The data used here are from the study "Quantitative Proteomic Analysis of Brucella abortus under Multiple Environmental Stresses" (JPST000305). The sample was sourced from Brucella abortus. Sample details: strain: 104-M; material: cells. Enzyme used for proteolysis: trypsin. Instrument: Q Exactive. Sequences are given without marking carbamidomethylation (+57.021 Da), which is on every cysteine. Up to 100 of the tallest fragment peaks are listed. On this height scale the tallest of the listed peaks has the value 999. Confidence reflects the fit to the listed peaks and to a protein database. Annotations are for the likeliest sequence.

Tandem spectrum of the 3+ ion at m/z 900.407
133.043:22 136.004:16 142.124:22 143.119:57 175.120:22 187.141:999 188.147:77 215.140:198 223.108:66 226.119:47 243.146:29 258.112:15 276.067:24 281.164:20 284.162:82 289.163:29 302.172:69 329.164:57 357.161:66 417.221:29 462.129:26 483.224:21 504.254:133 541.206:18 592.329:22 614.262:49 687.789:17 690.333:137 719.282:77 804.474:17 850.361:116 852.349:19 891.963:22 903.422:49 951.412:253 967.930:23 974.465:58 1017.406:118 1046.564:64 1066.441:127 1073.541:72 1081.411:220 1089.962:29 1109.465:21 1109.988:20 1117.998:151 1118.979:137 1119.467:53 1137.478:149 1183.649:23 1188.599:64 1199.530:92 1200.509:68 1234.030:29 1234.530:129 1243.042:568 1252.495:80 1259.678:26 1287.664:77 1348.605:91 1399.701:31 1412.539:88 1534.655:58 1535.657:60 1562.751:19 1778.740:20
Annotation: y1 175.120 | y2 289.163 | y3 417.221 | y4 504.254 | y5 690.333 | y6 850.361 | y7 951.412 | y8 1066.441 | y9 1137.478 | y10 1252.495 | y11 1412.539 | y15 1778.740 | y16 2+ 967.930 | y19 2+ 1117.998 | y20 2+ 1199.530 | y21 2+ 1243.042 | b2 215.140 | b3 302.172 | b11 1188.599 | b12 1287.664 | b14 1562.751 | y9-H2O 1119.467 | y19-NH3 2+ 1109.465 | y21-H2O 2+ 1234.030 | y21-NH3 2+ 1234.530 | b3-H2O 284.162 | b8-H2O 903.422 | b19-NH3 2+ 1089.962 | a2 187.141 | a12 1259.678 | int(CD) 276.067 | int(CDAD) 462.129 | Imm-C(cam) 133.043
Call: TISYGNERPVAVCDADTCWSQNR
Reliability: 0.99
Could also be: n/a
Calculated mass: 2698.1864 Da; Backbone bonds with an ion: 17 of 22; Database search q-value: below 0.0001; Source protein: Peptidoglycan-associated lipoprotein (pal, P0A3S9); Species: Brucella abortus; Precursor neutral mass: 2698.199 Da